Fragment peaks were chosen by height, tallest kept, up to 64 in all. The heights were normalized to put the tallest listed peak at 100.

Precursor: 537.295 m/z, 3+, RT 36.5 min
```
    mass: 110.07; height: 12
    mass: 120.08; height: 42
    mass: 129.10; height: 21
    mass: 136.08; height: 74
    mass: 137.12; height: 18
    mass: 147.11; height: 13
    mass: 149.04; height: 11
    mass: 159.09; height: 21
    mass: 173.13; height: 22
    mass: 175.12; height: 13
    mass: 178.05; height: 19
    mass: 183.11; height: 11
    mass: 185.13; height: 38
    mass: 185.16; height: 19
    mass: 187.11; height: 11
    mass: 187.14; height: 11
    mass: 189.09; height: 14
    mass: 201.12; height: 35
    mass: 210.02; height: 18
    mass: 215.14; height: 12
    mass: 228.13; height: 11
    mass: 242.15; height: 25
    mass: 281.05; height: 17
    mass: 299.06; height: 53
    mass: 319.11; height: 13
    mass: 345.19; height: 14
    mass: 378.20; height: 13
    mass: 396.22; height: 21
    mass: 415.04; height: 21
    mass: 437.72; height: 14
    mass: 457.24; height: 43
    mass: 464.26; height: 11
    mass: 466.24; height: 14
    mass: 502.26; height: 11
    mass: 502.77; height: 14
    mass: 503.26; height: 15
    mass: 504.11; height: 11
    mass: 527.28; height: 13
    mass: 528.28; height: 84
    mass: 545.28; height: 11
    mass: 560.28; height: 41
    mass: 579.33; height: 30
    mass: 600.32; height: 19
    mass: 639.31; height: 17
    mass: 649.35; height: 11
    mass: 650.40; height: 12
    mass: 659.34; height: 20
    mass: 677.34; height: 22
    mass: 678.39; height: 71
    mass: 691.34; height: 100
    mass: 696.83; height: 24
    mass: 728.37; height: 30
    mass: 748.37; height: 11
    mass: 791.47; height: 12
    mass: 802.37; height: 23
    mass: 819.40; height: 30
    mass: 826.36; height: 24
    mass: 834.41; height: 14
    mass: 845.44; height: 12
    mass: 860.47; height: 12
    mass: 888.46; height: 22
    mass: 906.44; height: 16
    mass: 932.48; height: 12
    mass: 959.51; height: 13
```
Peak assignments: y1 +R[Label:13C(6)15N(4)] at 185.13; y2 +G at 242.15; y4 +SQ at 457.24; y5 +A at 528.28; y6 +Y at 691.34; y7 +Q at 819.40; y8 +I at 932.48; b2 +TL at 215.14; b4 +HN at 466.24; b5 +L at 579.33; b6 +V at 678.39; b7 +I at 791.47; y7-NH3 at 802.37; a2 at 187.14; a6 at 650.40; internal NL at 228.13; internal HNLV at 464.26; imm. H at 110.07; imm. Y at 136.08
Proposed peptides:
- TLHNLVIQYASQGR[Label:13C(6)15N(4)] 99%
Formula: C64[13C]6H114N18[15N]4O21; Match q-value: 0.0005; Neutral mass: 1608.863 Da

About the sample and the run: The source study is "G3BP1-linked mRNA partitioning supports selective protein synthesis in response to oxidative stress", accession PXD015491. Organism of origin: Homo sapiens. The study asks how the stress granule nucleator G3BP1 partitions mRNAs and proteins under arsenite-induced oxidative stress in prostate cancer PC-3 cells. For proteomics, APEX proximity labelling compared heavy SILAC cells expressing APEX-G3BP1 with light SILAC cells expressing empty APEX vector, with or without arsenite. Biotinylated proteins were pulled down with streptavidin and the light and heavy samples were mixed per run. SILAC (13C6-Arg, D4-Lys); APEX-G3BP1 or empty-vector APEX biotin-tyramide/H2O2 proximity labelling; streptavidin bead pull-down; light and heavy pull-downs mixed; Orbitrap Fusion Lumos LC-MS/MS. The sample: strain: PC-3; material: cells; extract: streptavidin pull-down of APEX-biotinylated proteins; silac mix: light empty-vector APEX control and heavy APEX-G3BP1. The digestion used trypsin. Mass spectrometer Orbitrap Fusion Lumos, fragmentation HCD.